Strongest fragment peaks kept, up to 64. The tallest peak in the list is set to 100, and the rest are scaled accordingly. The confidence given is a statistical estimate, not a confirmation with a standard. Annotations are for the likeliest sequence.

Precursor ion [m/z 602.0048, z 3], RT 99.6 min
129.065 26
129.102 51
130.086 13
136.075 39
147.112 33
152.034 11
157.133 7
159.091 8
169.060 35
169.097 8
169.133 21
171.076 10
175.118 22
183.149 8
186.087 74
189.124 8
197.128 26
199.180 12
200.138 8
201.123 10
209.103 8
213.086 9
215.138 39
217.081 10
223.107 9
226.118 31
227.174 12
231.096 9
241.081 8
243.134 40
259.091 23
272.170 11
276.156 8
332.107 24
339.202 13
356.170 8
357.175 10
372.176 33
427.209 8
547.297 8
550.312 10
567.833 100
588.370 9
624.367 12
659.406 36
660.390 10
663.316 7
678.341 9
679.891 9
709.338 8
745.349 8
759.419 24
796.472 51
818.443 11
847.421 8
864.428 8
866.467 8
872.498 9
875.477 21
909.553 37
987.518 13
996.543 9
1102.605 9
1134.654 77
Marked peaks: 147.112 -> y_1 +K | 588.370 -> y_6 | 659.406 -> y_7 +A | 796.472 -> y_8 +H | 909.553 -> y_9 +L | 1134.654 -> y_11 +PQ | 567.833 -> y_11^2+ | 624.367 -> y_12^2+ +L | 186.087 -> b_2 +GQ | 129.102 -> y_1-H2O | 130.086 -> y_1-NH3 | 679.891 -> y_13-H2O^2+ | 169.060 -> b_2-NH3 | 339.202 -> LPQ internal | 372.176 -> LEE internal | 547.297 -> PQLHA internal
Best match: GQLEELPQLHALSAGLK, 0.99
Modifications: none
Elemental formula: C80H134N22O25
Theoretical neutral mass: 1802.9890 Da
Explained intensity: 47%
Cleavages seen: 8 of 16
Source protein: Acyl-coenzyme A oxidase (MEDL_39219, A0A8S3T6C1)
Taxon: Mytilus edulis
Stretches of unproven order: G1-Q2, L3-E5, P7-Q8, L12-L16

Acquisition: Sample organism: Mytilus edulis. Experimental condition: material: digestive gland mitochondria; extract: phosphoprotein enrichment; treatment: hypoxia-reoxygenation (10 min anoxia, 15 min reoxygenation). The digesting enzyme was trypsin. MS used: Q Exactive.